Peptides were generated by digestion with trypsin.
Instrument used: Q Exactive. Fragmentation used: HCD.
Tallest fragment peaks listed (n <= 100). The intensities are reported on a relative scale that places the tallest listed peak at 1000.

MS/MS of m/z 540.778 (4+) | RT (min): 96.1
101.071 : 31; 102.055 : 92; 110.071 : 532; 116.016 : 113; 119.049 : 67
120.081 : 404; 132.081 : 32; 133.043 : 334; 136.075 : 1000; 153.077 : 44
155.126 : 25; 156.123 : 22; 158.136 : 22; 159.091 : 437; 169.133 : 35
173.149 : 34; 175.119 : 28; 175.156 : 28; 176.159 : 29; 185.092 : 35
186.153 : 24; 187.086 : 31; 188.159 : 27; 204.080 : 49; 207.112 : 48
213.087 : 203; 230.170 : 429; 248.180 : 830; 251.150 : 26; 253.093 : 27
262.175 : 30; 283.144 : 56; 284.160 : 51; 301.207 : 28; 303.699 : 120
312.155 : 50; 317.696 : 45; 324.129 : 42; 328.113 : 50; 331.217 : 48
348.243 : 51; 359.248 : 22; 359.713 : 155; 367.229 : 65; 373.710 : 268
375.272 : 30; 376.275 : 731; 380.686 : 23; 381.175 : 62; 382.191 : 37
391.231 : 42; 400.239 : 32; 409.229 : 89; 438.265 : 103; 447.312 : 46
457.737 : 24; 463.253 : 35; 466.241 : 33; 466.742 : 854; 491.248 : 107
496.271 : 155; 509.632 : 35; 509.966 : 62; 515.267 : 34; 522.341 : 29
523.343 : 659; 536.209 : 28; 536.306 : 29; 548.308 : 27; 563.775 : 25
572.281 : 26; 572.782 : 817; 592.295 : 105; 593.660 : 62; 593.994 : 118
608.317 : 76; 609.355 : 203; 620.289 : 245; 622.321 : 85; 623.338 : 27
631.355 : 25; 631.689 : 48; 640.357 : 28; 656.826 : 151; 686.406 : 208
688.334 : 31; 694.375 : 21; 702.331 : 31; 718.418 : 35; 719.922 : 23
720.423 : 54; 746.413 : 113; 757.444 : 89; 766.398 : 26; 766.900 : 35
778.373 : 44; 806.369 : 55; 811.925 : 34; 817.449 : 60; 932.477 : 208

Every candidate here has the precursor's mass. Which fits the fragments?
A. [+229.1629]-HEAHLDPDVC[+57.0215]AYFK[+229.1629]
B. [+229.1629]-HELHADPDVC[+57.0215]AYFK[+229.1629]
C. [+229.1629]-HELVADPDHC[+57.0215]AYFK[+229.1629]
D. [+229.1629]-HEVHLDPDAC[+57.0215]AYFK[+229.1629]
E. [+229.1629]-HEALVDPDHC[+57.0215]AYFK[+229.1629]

B, [+229.1629]-HELHADPDVC[+57.0215]AYFK[+229.1629].

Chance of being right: 99%
Peak identities:
mz,ion
102.055,immonium E
110.071,immonium H
120.081,immonium F
133.043,immonium C(cam)
136.075,immonium Y
185.092,int. DP-CO
213.087,int. DP
230.170,tag ion
251.150,int. LH
262.175,y2^2+
312.155,int. PDV
324.129,int. HAD
328.113,int. DPD
359.248,y1-NH3
367.229,b1
373.710,b4^2+
376.275,y1
382.191,b8^3+
409.229,b5^2+
457.737,b6-H2O^2+
466.742,b6^2+
496.271,b2
515.267,b7^2+
523.343,y2
563.775,b8-H2O^2+
572.782,b8^2+
609.355,b3
622.321,b9^2+
686.406,y3
702.331,b10^2+
718.418,a4
746.413,b4
757.444,y4
817.449,b5
932.477,b6